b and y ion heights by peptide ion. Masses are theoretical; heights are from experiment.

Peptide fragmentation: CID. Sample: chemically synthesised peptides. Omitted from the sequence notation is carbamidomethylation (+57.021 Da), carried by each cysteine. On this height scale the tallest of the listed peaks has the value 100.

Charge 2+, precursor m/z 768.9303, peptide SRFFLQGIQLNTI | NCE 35
233.150 → 2 y2
244.140 → 2 b2
347.193 → 5 y3
391.209 → 2 b3
460.277 → 5 y4
475.266 → 1 b8^2+
538.277 → 10 b4
539.296 → 7 b9^2+
588.335 → 37 y5
595.838 → 9 b10^2+
651.361 → 24 b5
652.859 → 22 b11^2+
701.419 → 3 y6
703.383 → 100 b12^2+
725.414 → 2 y12^2+
758.441 → 5 y7
779.420 → 28 b6
836.441 → 4 b7
886.499 → 15 y8
949.525 → 64 b8
999.583 → 7 y9
1077.584 → 27 b9
1146.652 → 2 y10
1190.668 → 26 b10
1293.720 → 4 y11
1304.711 → 10 b11

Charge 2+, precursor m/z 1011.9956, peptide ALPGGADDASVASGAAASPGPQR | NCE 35
554.305 → 23 y5
584.807 → 2 y13^2+
641.337 → 21 y6
697.315 → 1 b8
712.374 → 8 y7
768.352 → 2 b9
783.411 → 8 y8
854.448 → 3 y9
855.384 → 2 b10
911.469 → 11 y10
919.935 → 100 y21^2+
954.453 → 7 b11
976.477 → 2 y22^2+
998.501 → 10 y11
1025.490 → 2 b12
1069.538 → 18 y12
1112.522 → 4 b13
1168.607 → 3 y13
1169.543 → 2 b14
1240.580 → 5 b15
1255.639 → 7 y14
1311.618 → 5 b16
1326.676 → 4 y15
1382.655 → 14 b17
1441.703 → 4 y16
1469.687 → 16 b18
1556.730 → 2 y17

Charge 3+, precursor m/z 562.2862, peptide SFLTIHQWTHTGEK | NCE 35
235.108 → 9 b2
348.192 → 2 b3
449.239 → 2 b4
493.738 → 2 y8^2+
571.283 → 1 y5
618.810 → 8 y10^2+
669.333 → 35 y11^2+
672.331 → 2 y6
725.875 → 100 y12^2+
769.873 → 4 b13^2+
858.410 → 1 y7

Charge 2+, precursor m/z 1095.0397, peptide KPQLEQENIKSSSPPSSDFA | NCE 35
467.298 → 2 b4
596.340 → 6 b5
623.267 → 7 y6
720.320 → 100 y7
724.399 → 3 b6
783.910 → 1 b14^2+
807.352 → 11 y8
832.436 → 1 b15^2+
853.441 → 9 b7
875.952 → 3 b16^2+
894.384 → 3 y9
919.468 → 5 b17^2+
967.484 → 13 b8
976.982 → 48 b18^2+
981.416 → 9 y10
982.466 → 8 y18^2+
1030.992 → 12 y19^2+
1050.516 → 18 b19^2+
1080.568 → 17 b9
1109.511 → 14 y11
1208.663 → 20 b10
1222.595 → 4 y12
1295.695 → 4 b11
1336.638 → 8 y13
1382.727 → 9 b12
1465.681 → 3 y14
1469.759 → 40 b13
1566.812 → 3 b14
1593.739 → 3 y15
1722.782 → 2 y16
1835.866 → 3 y17
1837.929 → 2 b17

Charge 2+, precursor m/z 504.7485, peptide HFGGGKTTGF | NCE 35
166.086 → 23 y1
223.108 → 3 y2
277.153 → 2 y5^2+
285.135 → 71 b2
324.155 → 8 y3
342.156 → 3 b3
343.174 → 2 b7^2+
362.685 → 5 y8^2+
393.698 → 7 b8^2+
399.178 → 8 b4
422.209 → 52 b9^2+
425.203 → 3 y4
436.219 → 3 y9^2+
456.199 → 3 b5
584.294 → 11 b6
610.320 → 2 y6
667.341 → 10 y7
724.362 → 100 y8
843.411 → 26 b9
871.431 → 31 y9

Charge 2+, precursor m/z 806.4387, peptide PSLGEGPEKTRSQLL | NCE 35
298.176 → 5 b3
355.198 → 4 b4
373.245 → 2 y3
448.230 → 4 b9^2+
460.277 → 2 y4
484.240 → 18 b5
536.311 → 3 y9^2+
541.262 → 6 b6
564.822 → 15 y10^2+
576.804 → 7 b11^2+
616.378 → 21 y5
620.320 → 11 b12^2+
629.344 → 6 y11^2+
657.854 → 41 y12^2+
684.349 → 39 b13^2+
714.396 → 72 y13^2+
717.425 → 51 y6
740.891 → 73 b14^2+
757.912 → 58 y14^2+
767.357 → 15 b8
845.520 → 29 y7
895.452 → 18 b9
974.563 → 5 y8
996.500 → 7 b10
1071.616 → 37 y9
1128.637 → 100 y10
1152.601 → 5 b11
1239.633 → 9 b12
1257.680 → 15 y11
1314.701 → 17 y12
1367.691 → 3 b13
1427.785 → 2 y13
1514.817 → 3 y14

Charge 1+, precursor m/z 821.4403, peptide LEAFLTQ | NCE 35
243.134 → 3 b2
248.124 → 7 y2
314.171 → 12 b3
361.208 → 15 y3
461.239 → 40 b4
508.277 → 28 y4
574.324 → 100 b5
579.314 → 32 y5
675.371 → 100 b6
708.356 → 7 y6

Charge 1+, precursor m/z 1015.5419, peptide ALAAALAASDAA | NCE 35
398.240 → 4 b5
511.324 → 6 b6
582.361 → 15 b7
618.309 → 3 y7
653.398 → 28 b8
689.346 → 1 y8
740.430 → 12 b9
855.457 → 47 b10
926.494 → 100 b11

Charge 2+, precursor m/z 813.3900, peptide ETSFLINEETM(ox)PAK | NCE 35
315.203 → 28 y3
462.238 → 11 y4
465.198 → 2 b4
563.286 → 11 y5
578.282 → 10 b5
654.829 → 6 y11^2+
691.366 → 17 b6
692.328 → 18 y6
698.345 → 10 y12^2+
748.869 → 2 y13^2+
805.409 → 2 b7
821.371 → 11 y7
934.452 → 7 b8
935.414 → 100 y8
1048.498 → 52 y9
1063.494 → 4 b9
1161.582 → 22 y10
1164.542 → 6 b10
1308.650 → 5 y11
1311.577 → 28 b11
1395.682 → 2 y12
1479.667 → 9 b13

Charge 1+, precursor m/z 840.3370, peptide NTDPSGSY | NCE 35
413.167 → 1 y4
510.219 → 100 y5
515.210 → 3 b5
572.231 → 8 b6
625.246 → 26 y6
659.263 → 59 b7
726.294 → 3 y7

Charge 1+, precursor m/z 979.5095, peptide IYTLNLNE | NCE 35
375.187 → 3 y3
378.202 → 4 b3
489.230 → 28 y4
491.286 → 3 b4
602.314 → 25 y5
605.329 → 35 b5
703.362 → 54 y6
718.413 → 100 b6
832.456 → 70 b7
866.425 → 5 y7

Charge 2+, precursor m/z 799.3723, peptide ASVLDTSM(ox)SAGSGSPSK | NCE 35
234.145 → 2 y2
258.145 → 5 b3
331.198 → 59 y3
371.229 → 12 b4
418.230 → 26 y4
475.251 → 31 y5
486.256 → 13 b5
556.748 → 3 y12^2+
562.283 → 26 y6
587.304 → 15 b6
614.262 → 3 y13^2+
619.305 → 77 y7
670.804 → 70 y14^2+
674.336 → 7 b7
690.342 → 32 y8
720.338 → 21 y15^2+
763.854 → 6 y16^2+
777.374 → 61 y9
821.371 → 12 b8
908.403 → 12 b9
924.409 → 32 y10
979.440 → 22 b10
1011.441 → 65 y11
1036.462 → 13 b11
1112.489 → 66 y12
1123.494 → 18 b12
1180.515 → 17 b13
1227.516 → 100 y13
1267.547 → 54 b14
1340.600 → 18 y14
1364.600 → 1 b15
1451.632 → 8 b16

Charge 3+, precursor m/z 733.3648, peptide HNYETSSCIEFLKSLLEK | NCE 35
252.109 → 13 b2
272.611 → 2 b4^2+
276.155 → 5 y2
323.135 → 2 b5^2+
359.229 → 2 y6^2+
366.651 → 2 b6^2+
389.239 → 8 y3
410.167 → 2 b7^2+
415.172 → 5 b3
489.305 → 13 y8^2+
490.182 → 6 b8^2+
502.324 → 8 y4
544.215 → 12 b4
546.724 → 5 b9^2+
553.826 → 7 y9^2+
589.356 → 41 y5
610.368 → 15 y10^2+
611.246 → 9 b10^2+
645.263 → 11 b5
684.780 → 10 b11^2+
690.384 → 19 y11^2+
717.451 → 48 y6
741.322 → 5 b12^2+
777.416 → 7 y13^2+
805.369 → 3 b13^2+
819.327 → 9 b7
827.940 → 26 y14^2+
830.535 → 28 y7
848.885 → 20 b14^2+
892.461 → 34 y15^2+
905.427 → 15 b15^2+
961.969 → 10 b16^2+
973.993 → 100 y16^2+
977.603 → 44 y8
979.357 → 18 b8
1026.491 → 19 b17^2+
1031.014 → 99 y17^2+
1092.442 → 10 b9
1106.646 → 36 y9
1219.730 → 14 y10
1221.484 → 15 b10
1368.552 → 7 b11
1379.760 → 2 y11
1481.637 → 7 b12

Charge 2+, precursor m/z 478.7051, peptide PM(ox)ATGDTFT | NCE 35
245.095 → 3 b2
267.134 → 8 y2
316.133 → 4 b3
368.182 → 16 y3
417.180 → 5 b4
540.230 → 3 y5
589.229 → 32 b6
641.278 → 8 y6
690.276 → 28 b7
712.315 → 2 y7
837.345 → 100 b8